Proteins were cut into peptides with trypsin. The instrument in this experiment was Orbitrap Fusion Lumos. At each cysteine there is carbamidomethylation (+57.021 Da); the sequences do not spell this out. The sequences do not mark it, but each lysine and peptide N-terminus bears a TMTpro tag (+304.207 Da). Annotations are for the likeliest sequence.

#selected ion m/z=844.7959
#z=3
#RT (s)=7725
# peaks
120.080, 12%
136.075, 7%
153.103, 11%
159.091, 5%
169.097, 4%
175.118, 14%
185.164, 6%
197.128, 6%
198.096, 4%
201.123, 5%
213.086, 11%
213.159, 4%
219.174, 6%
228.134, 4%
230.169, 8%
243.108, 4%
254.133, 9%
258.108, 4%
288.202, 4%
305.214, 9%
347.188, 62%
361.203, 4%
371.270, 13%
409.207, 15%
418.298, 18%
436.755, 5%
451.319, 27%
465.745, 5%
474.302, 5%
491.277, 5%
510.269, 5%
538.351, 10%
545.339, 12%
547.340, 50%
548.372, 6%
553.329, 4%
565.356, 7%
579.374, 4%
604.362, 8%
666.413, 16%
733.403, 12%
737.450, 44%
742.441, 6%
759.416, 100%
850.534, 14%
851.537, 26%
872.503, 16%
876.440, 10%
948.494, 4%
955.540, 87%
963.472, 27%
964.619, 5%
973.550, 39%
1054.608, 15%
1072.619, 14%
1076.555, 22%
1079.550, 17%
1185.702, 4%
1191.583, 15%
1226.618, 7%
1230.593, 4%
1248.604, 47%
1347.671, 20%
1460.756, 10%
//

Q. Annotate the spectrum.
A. y1 +R 175.118; y2 +L 288.202; y4 +SV 474.302; y5 +A 545.339; y8 +DSE 876.440; y9 +S 963.472; y10 +L 1076.555; y11 +D 1191.583; y12 +G 1248.604; y13 +V 1347.671; y14 +I 1460.756; b1 +L 418.298; b2 +E 547.340; b4 +PD 759.416; b5 +I 872.503; b6 +T 973.550; b7 +V 1072.619; b8 +I 1185.702; y12-H2O 1230.593; b6-H2O 955.540; b7-H2O 1054.608; int. VI-CO 185.164; int. TV 201.123; int. PD 213.086; int. VI 213.159; tag ion 305.214

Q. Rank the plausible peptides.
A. LEPDITVIVGDLSDSEASVLR
Reliability: 99%
Looks chimeric with: TFLALINQVFPAEEDSK [z=3] - y1 451.319; y2 538.351; b2 553.329; b3 666.413; b4 737.450; b5 850.534; y7 1079.550; y8 1226.618